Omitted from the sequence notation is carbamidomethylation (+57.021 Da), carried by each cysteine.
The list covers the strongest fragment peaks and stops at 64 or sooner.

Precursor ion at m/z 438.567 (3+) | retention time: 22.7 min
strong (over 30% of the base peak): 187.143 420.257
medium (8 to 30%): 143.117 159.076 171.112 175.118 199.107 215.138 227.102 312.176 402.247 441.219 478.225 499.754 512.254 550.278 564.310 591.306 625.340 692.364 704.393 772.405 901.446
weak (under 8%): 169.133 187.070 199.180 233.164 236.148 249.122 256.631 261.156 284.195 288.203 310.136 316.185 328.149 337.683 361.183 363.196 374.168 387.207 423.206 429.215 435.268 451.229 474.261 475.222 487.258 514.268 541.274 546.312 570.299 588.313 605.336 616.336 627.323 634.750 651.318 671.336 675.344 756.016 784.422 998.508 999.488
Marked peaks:
| m/z | ion |
|---|---|
| 175.118 | y1 |
| 312.176 | y2 |
| 441.219 | y3 |
| 512.254 | y4 |
| 256.631 | y4++ |
| 625.340 | y5 |
| 772.405 | y6 |
| 901.446 | y7 |
| 451.229 | y7++ |
| 998.508 | y8 |
| 499.754 | y8++ |
| 550.278 | y9++ |
| 215.138 | b2 |
| 316.185 | b3 |
| 423.206 | y3-H2O |
| 541.274 | y9-H2O++ |
| 671.336 | b6-H2O |
| 784.422 | b7-H2O |
| 187.143 | a2 |
| 171.112 | TP-CO internal |
| 199.107 | TP internal |
| 227.102 | PE internal |
| 310.136 | TPE-H2O internal |
| 328.149 | TPE internal |
| 374.168 | PEF internal |
Hits: {"TLTPEFLAEHR": 0.99}
Mods: none
Share of listed intensity explained: 55%
Bonds covered: 9 of 10
From protein: Choline-phosphate cytidylyltransferase A (PCYT1A, P49585)
Protein positions: 152-162
Taxon: Homo sapiens
Neutral mass: 1312.679 Da

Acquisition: Material from Homo sapiens was analysed. Conditions of this sample: run type: fraction series; strain: Jurkat; material: cell lysate; extract: ubiquitinated peptides (COFRADIC enrichment); method: Q Exactive. Frag. method: HCD.